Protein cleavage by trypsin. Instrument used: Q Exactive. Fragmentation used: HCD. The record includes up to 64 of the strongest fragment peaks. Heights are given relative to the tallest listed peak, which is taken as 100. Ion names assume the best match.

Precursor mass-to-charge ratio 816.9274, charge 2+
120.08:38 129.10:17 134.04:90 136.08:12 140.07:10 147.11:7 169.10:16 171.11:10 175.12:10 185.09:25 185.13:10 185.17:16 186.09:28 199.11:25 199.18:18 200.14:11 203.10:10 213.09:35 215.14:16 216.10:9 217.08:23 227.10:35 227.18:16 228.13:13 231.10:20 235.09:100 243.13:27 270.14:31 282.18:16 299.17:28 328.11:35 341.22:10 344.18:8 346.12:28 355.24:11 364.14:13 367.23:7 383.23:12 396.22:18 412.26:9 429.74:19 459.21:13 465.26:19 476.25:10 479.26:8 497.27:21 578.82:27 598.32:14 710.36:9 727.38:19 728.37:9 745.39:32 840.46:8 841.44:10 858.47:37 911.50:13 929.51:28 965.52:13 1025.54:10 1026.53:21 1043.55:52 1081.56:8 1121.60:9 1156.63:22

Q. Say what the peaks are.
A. y1 +D (134.04), y2 +T (235.09), y3 +E (364.14), b2 +TP (199.11), b3 +A (270.14), b4 +I (383.23), b5 +N (497.27), b6 +T (598.32), b7 +F (745.39), b8 +I (858.47), b9 +A (929.51), b10 +N (1043.55), b11 +L (1156.63), y2-H2O (217.08), y3-H2O (346.12), y4-H2O (459.21), b5-H2O (479.26), b7-H2O (727.38), b7-NH3 (728.37), b8-H2O (840.46), b8-NH3 (841.44), b9-H2O (911.50), b10-H2O (1025.54), b10-NH3 (1026.53), a2 (171.11), a4 (355.24), internal PA (169.10), internal AI (185.13), internal AN (186.09), internal LI-CO (199.18), internal IN-CO (200.14), internal ET-CO (203.10), internal ET-H2O (213.09), internal IE-CO (215.14), internal NT (216.10), internal LI (227.18), internal IN (228.13), internal ET (231.10), internal IE (243.13), internal PAI (282.18), internal AIN (299.17), internal NLI (341.22), internal IET (344.18), internal PAIN (396.22), internal IANL (412.26), internal INTF (476.25), F immonium (120.08)

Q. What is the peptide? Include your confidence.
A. TPAINTFIANLIETD (99%)

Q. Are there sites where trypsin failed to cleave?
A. There are none.

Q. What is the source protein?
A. Bisucaberin biosynthesis protein C (bibC, B6EP94), residues 526 to 540.

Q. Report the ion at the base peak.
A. The ion y2 accounts for m/z 235.09: the last 2 residues (TD), charge 1+.